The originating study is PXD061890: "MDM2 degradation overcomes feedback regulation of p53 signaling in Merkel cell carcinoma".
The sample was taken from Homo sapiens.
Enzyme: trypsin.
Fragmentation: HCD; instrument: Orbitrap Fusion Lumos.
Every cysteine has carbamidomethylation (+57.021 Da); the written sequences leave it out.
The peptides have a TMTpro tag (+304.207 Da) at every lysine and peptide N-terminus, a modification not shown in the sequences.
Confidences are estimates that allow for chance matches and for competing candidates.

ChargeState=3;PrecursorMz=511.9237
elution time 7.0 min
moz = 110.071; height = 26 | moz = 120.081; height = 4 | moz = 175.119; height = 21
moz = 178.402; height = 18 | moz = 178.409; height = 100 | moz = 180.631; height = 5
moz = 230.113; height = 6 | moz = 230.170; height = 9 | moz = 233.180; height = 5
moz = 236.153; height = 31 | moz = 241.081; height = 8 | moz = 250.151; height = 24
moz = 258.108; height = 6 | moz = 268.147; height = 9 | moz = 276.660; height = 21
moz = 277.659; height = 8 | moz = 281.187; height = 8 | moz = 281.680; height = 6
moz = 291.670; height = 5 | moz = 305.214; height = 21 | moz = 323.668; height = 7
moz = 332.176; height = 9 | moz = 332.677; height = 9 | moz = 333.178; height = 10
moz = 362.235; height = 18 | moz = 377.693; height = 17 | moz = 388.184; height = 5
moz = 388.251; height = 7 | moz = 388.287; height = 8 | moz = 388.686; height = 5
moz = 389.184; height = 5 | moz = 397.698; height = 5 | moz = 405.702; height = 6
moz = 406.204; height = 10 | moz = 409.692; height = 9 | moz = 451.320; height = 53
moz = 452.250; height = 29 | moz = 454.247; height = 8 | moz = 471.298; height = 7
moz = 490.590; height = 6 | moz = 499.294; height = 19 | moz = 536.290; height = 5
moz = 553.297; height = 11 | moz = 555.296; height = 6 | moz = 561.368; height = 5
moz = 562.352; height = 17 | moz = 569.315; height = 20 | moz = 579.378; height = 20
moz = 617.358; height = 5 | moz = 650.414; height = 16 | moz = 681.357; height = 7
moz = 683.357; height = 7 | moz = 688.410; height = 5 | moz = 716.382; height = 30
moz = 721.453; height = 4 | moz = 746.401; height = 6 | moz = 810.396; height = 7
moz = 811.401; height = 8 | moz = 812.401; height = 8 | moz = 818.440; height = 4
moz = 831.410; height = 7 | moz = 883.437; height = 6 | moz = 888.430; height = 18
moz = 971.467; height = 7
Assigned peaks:
y1 +R 175.119
y5 569.315
y6 +F 716.382
y7 +D 831.410
y8 +G 888.430
b1 +G 362.235
b2 +H 499.294
b2++ 250.151
b3++ +M[Oxidation] 323.668
b5++ +GD 409.692
y9-CH4SO 971.467
a2 471.298
parent-CH4SO+++ 490.590
imm. H 110.071
imm. F 120.081
cleaved tag 305.214
Interpretation: GHM[Oxidation]GDFGSIHR
P(correct): 0.99
Other contenders: -
Modifications: oxidation on M3 | Calculated monoisotopic mass: 1532.7479 Da | Share of listed intensity explained: 30% | Bonds covered: 7 of 10 | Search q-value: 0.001 | Residues the ladder does not order: G7-H10